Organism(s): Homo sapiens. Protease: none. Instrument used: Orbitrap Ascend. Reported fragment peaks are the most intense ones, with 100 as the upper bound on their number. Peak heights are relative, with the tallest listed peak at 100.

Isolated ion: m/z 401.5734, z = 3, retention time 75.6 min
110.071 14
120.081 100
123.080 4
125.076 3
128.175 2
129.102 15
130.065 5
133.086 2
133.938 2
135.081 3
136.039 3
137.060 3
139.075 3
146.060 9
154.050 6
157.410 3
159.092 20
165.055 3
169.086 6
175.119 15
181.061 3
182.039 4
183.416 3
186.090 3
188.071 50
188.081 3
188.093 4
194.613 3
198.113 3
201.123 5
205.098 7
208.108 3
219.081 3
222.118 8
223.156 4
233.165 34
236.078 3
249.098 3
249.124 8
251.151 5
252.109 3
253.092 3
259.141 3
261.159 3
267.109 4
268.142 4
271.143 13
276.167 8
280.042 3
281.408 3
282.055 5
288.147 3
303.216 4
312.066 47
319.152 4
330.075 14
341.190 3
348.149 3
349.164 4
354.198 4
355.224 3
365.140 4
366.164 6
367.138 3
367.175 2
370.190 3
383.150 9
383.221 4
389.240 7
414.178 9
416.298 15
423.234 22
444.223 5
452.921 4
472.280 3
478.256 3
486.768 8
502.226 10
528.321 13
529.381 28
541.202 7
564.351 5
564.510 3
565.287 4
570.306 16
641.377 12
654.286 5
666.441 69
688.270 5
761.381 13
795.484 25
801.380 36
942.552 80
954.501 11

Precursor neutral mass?
Computed: 1201.698 Da. Method: (m/z − 1.00728) × 3.

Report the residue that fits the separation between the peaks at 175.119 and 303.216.
Difference 128.097, in line with lysine (K) (residue mass 128.095).

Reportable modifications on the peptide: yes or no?
No.

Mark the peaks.
175.119 y1
303.216 y2
416.298 y3
529.381 y4
666.441 y5
795.484 y6
942.552 y7
528.321 y8++
261.159 b2
389.240 y6-H2O++
233.165 a2
223.156 int(HI-CO)
249.098 int(EH-H2O)
251.151 int(HI)
267.109 int(EH)
414.178 int(FEH)
110.071 immonium H
120.081 immonium F

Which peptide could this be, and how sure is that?
FIFEHIIKR
Posterior probability: 99%
Alternative assignments: nothing close

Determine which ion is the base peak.
Peak at m/z 120.081, assigned immonium F: the immonium ion of phenylalanine.